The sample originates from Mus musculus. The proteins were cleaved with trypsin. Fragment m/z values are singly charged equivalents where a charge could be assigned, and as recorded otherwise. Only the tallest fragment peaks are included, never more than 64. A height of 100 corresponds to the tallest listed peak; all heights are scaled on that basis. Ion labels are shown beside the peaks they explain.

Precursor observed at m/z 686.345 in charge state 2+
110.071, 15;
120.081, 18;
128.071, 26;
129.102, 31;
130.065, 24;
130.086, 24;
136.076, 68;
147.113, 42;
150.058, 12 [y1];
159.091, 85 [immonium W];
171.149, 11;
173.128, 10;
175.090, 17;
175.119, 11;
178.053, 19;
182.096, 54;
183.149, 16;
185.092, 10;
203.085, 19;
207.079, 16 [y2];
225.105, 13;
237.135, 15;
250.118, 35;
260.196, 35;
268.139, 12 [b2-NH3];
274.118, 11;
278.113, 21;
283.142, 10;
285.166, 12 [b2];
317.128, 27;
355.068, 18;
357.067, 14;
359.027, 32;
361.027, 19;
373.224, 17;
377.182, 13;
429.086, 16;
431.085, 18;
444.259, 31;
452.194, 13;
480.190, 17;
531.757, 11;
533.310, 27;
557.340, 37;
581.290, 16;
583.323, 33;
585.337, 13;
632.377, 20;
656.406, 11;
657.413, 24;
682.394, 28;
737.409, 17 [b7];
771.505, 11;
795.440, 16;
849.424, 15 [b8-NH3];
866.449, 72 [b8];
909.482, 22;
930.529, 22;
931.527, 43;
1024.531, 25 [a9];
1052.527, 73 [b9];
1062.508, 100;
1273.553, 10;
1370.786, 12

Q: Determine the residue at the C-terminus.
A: M (methionine).

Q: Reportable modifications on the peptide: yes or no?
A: Nope.

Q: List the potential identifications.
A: {"QRPGQGLEWIGM": "very high"}

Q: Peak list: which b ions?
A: b2, b7, b8 and b9.

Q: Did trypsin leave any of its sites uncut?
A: No, none.

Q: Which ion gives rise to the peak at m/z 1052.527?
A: It is b9 at m/z 1052.527: the first 9 residues (QRPGQGLEW), charge 1+.